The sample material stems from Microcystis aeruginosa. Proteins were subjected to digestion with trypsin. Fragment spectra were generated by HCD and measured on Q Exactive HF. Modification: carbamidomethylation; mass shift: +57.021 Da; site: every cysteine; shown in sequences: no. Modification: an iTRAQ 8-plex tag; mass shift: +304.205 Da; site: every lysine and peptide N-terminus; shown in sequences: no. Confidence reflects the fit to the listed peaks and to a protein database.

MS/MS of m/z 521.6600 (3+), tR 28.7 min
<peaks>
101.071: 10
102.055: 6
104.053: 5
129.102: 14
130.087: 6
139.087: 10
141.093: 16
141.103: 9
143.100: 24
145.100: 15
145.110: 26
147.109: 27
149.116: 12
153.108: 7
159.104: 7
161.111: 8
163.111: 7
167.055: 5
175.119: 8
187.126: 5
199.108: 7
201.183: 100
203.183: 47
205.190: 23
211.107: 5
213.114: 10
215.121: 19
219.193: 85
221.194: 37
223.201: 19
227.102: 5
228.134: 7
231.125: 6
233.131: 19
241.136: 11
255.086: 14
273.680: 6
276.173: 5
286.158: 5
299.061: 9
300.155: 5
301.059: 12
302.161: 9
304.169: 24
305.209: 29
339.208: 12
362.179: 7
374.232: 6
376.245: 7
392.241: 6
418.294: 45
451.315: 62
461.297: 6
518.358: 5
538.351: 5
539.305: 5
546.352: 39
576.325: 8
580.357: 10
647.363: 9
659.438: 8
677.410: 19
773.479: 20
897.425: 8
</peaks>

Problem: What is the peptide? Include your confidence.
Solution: LQINLPEK (confidence 0.99)

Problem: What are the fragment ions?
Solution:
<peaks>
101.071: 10 imm Q
102.055: 6 imm E
104.053: 5 ?
129.102: 14 ?
130.087: 6 ?
139.087: 10 ?
141.093: 16 ?
141.103: 9 ?
143.100: 24 ?
145.100: 15 ?
145.110: 26 ?
147.109: 27 ?
149.116: 12 ?
153.108: 7 ?
159.104: 7 ?
161.111: 8 ?
163.111: 7 ?
167.055: 5 ?
175.119: 8 ?
187.126: 5 ?
199.108: 7 ?
201.183: 100 ?
203.183: 47 ?
205.190: 23 ?
211.107: 5 ?
213.114: 10 ?
215.121: 19 ?
219.193: 85 ?
221.194: 37 ?
223.201: 19 ?
227.102: 5 ?
228.134: 7 ?
231.125: 6 ?
233.131: 19 ?
241.136: 11 ?
255.086: 14 ?
273.680: 6 ?
276.173: 5 ?
286.158: 5 ?
299.061: 9 ?
300.155: 5 ?
301.059: 12 ?
302.161: 9 ?
304.169: 24 ?
305.209: 29 cleaved tag
339.208: 12 y3++
362.179: 7 ?
374.232: 6 ?
376.245: 7 ?
392.241: 6 ?
418.294: 45 b1
451.315: 62 y1
461.297: 6 ?
518.358: 5 a2
538.351: 5 ?
539.305: 5 ?
546.352: 39 b2
576.325: 8 ?
580.357: 10 y2
647.363: 9 ?
659.438: 8 b3
677.410: 19 y3
773.479: 20 b4
897.425: 8 ?
</peaks>

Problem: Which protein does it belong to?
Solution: Organic solvent tolerance protein OstA (MAE_51220, B0JX57), residues 206 to 213.

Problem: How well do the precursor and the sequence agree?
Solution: m/z calculated: 521.6624. Resulting error: -4.6 ppm.

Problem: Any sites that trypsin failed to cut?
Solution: No site was missed.

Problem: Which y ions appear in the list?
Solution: y1, y2 and y3.